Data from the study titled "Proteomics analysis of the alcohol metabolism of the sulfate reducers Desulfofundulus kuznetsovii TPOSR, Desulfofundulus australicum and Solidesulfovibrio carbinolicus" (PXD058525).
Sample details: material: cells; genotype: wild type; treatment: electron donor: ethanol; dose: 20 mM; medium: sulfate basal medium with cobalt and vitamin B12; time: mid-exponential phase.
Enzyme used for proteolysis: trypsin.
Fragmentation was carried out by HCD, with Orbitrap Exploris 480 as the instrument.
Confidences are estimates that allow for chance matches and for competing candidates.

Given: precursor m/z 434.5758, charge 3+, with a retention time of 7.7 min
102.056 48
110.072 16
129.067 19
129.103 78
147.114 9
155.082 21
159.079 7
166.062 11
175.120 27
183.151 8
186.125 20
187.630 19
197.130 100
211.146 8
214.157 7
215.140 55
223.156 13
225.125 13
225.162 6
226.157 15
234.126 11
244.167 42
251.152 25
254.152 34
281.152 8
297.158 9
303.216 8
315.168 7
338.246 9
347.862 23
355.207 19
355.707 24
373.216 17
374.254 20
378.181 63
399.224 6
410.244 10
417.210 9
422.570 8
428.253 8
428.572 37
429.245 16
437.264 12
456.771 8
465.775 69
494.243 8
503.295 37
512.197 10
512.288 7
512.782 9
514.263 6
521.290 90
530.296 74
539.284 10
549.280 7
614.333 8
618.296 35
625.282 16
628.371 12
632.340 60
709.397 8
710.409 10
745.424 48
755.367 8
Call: EIEGKIEEAKR
Confidence: 99%
Modifications: none; Theoretical neutral mass: 1300.6987 Da; Error: +5.3 ppm; Share of listed intensity explained: 48%; Bond coverage: 9 of 10; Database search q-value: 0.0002; Protein: Polysaccharide biosynthesis protein (C3Y92_18940, A0A4P6HPH4); Location: 322-332; Precursor neutral mass: 1300.706 Da; Stretches of unproven order: E1-I2
Interpreted peaks: 102.056 a1, 175.120 y1, 186.125 internal GK, 187.630 y3^2, 215.140 a2, 225.125 b2-H2O, 297.158 internal EGK-H2O, 303.216 y2, 315.168 internal EGK, 373.216 y6^2, 374.254 y3, 428.253 internal IEGK, 428.572 p-H2O^3, 437.264 y7^2, 456.771 y8-H2O^2, 465.775 y8^2, 503.295 y4, 521.290 y9-H2O^2, 530.296 y9^2, 539.284 b5-H2O, 614.333 y5-H2O, 632.340 y5, 745.424 y6